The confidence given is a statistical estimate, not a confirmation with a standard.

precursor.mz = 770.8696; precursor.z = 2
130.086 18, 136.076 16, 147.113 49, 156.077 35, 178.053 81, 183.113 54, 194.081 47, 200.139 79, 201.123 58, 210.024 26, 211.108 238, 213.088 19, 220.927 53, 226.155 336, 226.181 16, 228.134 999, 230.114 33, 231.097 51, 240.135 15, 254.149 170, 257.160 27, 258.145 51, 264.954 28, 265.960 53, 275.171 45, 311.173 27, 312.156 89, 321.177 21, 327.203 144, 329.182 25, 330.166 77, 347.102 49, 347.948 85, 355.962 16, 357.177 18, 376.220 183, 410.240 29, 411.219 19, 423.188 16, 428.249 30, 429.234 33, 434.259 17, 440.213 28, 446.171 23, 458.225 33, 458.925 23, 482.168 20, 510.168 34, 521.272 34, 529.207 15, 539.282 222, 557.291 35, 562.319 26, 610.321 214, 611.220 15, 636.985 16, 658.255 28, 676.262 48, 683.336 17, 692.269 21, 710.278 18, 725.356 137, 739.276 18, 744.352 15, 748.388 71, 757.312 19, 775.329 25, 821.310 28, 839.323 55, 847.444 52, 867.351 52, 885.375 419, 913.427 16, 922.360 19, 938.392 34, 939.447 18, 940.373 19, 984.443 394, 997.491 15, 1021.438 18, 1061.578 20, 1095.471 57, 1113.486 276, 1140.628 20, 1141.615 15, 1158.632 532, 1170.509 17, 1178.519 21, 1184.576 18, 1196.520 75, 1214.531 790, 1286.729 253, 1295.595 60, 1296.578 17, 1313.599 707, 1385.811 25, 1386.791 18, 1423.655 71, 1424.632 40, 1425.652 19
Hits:
  VQVTEVC(+57.02)DAYTQK (confident)
Molecular formula: C65H105N17O24S | Calculated mass: 1539.7239 Da | Precursor error: +0.5 ppm | Matched intensity: 67% | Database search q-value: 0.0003 | Protein match: Protein RRP5 homolog (Pdcd11, Q6NS46) | Protein positions: 110-122 | Species: Mus musculus | Cleavage: one end was not made by the enzyme | Order not shown by the fragments: V1-Q2, C7-D8
Fragment matches: y1-NH3 130.086, immonium Y 136.076, y1 147.113, int(VT-H2O) 183.113, a2 200.139, int(VT) 201.123, b2-NH3 211.108, int(TE-H2O) 213.088, b2 228.134, int(TQ) 230.114, int(TE) 231.097, y2-H2O 257.160, y2-NH3 258.145, y2 275.171, int(QVT-H2O) 311.173, int(VTE-H2O) 312.156, b3 327.203, int(QVT) 329.182, int(VTE) 330.166, int(C(+57.02)DA) 347.102, y3 376.220, b4-H2O 410.240, b4-NH3 411.219, b4 428.249, int(VTEV) 429.234, int(VC(+57.02)DA) 446.171, int(QVTE) 458.225, int(C(+57.02)DAY) 510.168, y4-H2O 521.272, y4 539.282, b5 557.291, y5 610.321, y7 885.375, y8 984.443, y9-H2O 1095.471, y9 1113.486, y10-H2O 1196.520, y10 1214.531, y11-H2O 1295.595, y11-NH3 1296.578, y11 1313.599, y12-H2O 1423.655, y12-NH3 1424.632

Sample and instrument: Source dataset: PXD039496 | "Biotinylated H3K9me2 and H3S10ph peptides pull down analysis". This sample is of Mus musculus origin. Sample details: strain: EGFP-SSC cell line; material: spermatogonial stem cell lysate; treatment: H3K9me2 peptide bait; time: 48 h differentiation co-culture; extract: biotin-streptavidin peptide pull-down, on-bead digest. For digestion, trypsin was used. The spectra were recorded on Orbitrap Fusion Lumos. Charge deconvolution was applied to those fragments whose charge was readable.